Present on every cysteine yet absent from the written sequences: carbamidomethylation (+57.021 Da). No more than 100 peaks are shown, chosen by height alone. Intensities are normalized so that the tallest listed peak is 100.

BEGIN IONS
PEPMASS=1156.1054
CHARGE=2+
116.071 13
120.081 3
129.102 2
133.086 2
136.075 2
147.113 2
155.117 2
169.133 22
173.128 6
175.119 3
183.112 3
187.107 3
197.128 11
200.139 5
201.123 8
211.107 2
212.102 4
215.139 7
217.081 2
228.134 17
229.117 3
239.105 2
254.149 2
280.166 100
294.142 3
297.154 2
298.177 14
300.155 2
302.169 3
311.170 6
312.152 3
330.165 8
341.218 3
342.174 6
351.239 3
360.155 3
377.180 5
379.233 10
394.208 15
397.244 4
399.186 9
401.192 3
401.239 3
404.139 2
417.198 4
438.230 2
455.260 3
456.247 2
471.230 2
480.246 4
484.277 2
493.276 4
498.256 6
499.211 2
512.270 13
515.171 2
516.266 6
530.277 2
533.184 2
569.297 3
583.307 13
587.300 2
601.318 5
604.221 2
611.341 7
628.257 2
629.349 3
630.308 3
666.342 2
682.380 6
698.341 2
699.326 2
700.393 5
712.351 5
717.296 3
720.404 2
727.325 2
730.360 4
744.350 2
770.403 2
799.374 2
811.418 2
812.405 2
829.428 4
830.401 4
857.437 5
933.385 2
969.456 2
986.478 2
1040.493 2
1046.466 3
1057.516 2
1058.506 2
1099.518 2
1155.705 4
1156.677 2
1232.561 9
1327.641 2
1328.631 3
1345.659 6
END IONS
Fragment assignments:
m/z 116.071: y1
m/z 215.139: y2
m/z 187.107: b2
m/z 401.239: b4
m/z 516.266: b5
m/z 629.349: b6
m/z 700.393: b7
m/z 829.428: b8
m/z 1232.561: b12
m/z 197.128: y2-H2O
m/z 298.177: y3-H2O
m/z 397.244: y4-H2O
m/z 498.256: b5-H2O
m/z 611.341: b6-H2O
m/z 682.380: b7-H2O
m/z 811.418: b8-H2O
m/z 1099.518: b11-H2O
m/z 1327.641: b13-H2O
m/z 1328.631: b13-NH3
Plausible peptides:
- VSITDLAESSNDLINLNPVTVP [strong, 90%]
Molecular formula: C100H167N25O37; Monoisotopic mass: 2310.1955 Da; Precursor mass error: +0.3 ppm; Share of listed intensity explained: 21%; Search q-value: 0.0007

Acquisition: The study covers Spodoptera frugiperda and Trichoplusia ni. Experimental condition: strain: Sf21; material: cells; extract: tryptic peptides, high pH reversed-phase prefractionated; method: MaxQuant Andromeda peak list, HCD FTMS. Cleaved with trypsin. Multiply charged fragments may be listed at their singly charged m/z, since the data were charge-deconvoluted.